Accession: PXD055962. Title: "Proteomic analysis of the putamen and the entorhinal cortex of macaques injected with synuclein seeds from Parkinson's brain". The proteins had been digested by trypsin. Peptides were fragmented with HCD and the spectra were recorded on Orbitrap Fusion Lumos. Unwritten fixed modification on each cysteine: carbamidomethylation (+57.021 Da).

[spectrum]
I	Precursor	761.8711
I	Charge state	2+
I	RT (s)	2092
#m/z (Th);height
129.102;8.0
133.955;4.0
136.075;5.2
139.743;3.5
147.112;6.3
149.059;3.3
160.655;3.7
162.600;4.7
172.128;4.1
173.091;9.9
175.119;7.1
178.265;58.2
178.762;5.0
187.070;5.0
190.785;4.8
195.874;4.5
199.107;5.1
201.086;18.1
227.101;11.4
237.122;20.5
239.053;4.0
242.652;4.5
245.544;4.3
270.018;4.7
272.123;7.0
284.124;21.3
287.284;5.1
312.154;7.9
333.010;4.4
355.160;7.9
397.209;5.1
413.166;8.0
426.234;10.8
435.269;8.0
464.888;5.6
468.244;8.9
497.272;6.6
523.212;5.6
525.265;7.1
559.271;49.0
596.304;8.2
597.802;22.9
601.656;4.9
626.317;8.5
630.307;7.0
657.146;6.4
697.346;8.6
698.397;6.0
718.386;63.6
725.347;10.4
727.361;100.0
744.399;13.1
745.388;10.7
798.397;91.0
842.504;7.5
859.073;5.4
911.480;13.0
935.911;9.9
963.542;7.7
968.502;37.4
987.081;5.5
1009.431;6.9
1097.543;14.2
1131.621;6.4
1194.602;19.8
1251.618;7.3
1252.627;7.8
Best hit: AEAGPEGIAPAPEGEK
Reliability: secure, 99%
Competing matches: none close
Modified residues: none
Chemical formula: C65H103N17O25
Explained intensity: 58%
Protein: Hypoxia up-regulated protein 1 (HYOU1, A0A096N338)
Residues: 670-685
Observed mass: 1521.728 Da
Order not fixed by the main ion series: A1-E2, P12-E15
Peak annotations: 147.112 (y1 +K) | 559.271 (y5) | 630.307 (y6 +A) | 727.361 (y7 +P) | 798.397 (y8 +A) | 911.480 (y9 +I) | 968.502 (y10 +G) | 1097.543 (y11 +E) | 1194.602 (y12 +P) | 597.802 (y12 2+) | 1251.618 (y13 +G) | 626.317 (y13 2+) | 201.086 (b2 +AE) | 272.123 (b3 +A) | 725.347 (b8) | 129.102 (y1-H2O) | 173.091 (a2) | 697.346 (a8) | 187.070 (internal-EG) | 199.107 (internal-PE-CO) | 227.101 (internal-PE) | 284.124 (internal-GPE) | 355.160 (internal-EAGP) | 397.209 (internal-PEGI) | 413.166 (internal-PEGE) | 468.244 (internal-PEGIA) | 1252.627 (y13 isotope)